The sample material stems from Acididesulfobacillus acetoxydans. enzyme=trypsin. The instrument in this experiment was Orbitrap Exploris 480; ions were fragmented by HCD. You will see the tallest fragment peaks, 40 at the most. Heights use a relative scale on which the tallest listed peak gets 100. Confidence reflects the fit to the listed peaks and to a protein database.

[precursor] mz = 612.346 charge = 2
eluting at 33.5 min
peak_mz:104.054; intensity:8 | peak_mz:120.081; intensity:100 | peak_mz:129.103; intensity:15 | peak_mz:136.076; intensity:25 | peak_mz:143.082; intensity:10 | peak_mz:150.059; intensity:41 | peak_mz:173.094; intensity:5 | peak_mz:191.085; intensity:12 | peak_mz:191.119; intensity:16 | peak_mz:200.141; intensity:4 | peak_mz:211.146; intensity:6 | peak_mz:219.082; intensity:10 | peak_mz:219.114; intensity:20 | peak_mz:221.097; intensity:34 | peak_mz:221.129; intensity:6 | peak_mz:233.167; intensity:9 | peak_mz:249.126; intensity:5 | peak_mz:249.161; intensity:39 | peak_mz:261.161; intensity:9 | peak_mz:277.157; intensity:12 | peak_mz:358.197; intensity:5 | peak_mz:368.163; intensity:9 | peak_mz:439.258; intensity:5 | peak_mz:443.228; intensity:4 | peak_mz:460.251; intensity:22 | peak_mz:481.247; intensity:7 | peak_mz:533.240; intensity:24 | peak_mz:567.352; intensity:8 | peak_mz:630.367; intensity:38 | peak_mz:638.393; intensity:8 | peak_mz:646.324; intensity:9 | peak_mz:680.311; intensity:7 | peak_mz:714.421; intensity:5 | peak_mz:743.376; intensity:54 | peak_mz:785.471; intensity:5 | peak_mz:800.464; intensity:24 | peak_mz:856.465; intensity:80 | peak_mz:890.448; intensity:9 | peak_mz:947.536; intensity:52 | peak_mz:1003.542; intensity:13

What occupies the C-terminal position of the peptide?
Arginine, R.

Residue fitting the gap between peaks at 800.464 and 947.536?
Observed 147.072, residue mass 147.068, matched to phenylalanine (F).

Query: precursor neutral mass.
The m/z less the proton mass (1.00728), all multiplied by 2, is 1222.677 Da.

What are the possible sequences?
YIFGIGIPTSR
Estimated probability: 99%

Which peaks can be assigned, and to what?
[(120.08, "Imm-F"), (947.54, "y(9)"), (249.16, "a(2)"), (630.37, "y(6)"), (136.08, "Imm-Y"), (800.46, "y(8)"), (460.25, "y(4)"), (277.16, "b(2)"), (233.17, "internal-IF-CO"), (261.16, "internal-IF"), (481.25, "b(4)"), (211.15, "internal-IP"), (443.23, "y(4)-NH3")]

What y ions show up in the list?
y4, y6, y8 and y9.

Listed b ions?
b2 and b4.

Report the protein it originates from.
Small ribosomal subunit protein uS13 (rpsM, A0A8S0Y203), residues 13 to 23.